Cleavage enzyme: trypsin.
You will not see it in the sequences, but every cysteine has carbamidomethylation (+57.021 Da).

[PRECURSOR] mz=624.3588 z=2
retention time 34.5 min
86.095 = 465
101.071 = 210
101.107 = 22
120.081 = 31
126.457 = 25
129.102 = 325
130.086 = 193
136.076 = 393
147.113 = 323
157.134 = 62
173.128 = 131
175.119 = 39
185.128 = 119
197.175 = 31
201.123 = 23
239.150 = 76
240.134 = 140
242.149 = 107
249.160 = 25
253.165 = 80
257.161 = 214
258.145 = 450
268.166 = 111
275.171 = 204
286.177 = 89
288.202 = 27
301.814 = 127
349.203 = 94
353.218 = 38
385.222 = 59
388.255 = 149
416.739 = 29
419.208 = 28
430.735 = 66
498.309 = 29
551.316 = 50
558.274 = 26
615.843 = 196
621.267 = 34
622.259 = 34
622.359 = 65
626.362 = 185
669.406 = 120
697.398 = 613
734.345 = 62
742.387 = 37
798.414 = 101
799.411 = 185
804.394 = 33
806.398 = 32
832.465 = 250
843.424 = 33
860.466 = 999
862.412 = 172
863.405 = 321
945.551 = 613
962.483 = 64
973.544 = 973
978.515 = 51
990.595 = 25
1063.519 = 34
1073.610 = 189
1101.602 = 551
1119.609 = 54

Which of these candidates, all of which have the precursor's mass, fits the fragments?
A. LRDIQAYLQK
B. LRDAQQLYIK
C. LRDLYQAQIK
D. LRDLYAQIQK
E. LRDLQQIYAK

Answer A: LRDIQAYLQK.

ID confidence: 99%
Assignments: 147.113 y1, 275.171 y2, 388.255 y3, 551.316 y4, 622.359 y5, 978.515 y8, 385.222 b3, 626.362 b5, 697.398 b6, 349.203 b6++, 860.466 b7, 430.735 b7++, 973.544 b8, 1101.602 b9, 129.102 y1-H2O, 130.086 y1-NH3, 257.161 y2-H2O, 258.145 y2-NH3, 253.165 b2-NH3, 669.406 a6, 832.465 a7, 945.551 a8, 1073.610 a9, 615.843 parent-NH3++, 242.149 int IQ, 86.095 Imm-L/I, 101.071 Imm-Q, 101.107 Imm-K, 136.076 Imm-Y
Further peaks fit a co-eluting peptide: IATVGALSDM(+15.99)PR, 2+, precursor 623.82. Ions: 175.119 y1, 185.128 b2, 286.177 b3, 419.208 y3, 621.267 y5, 734.345 y6, 862.412 y8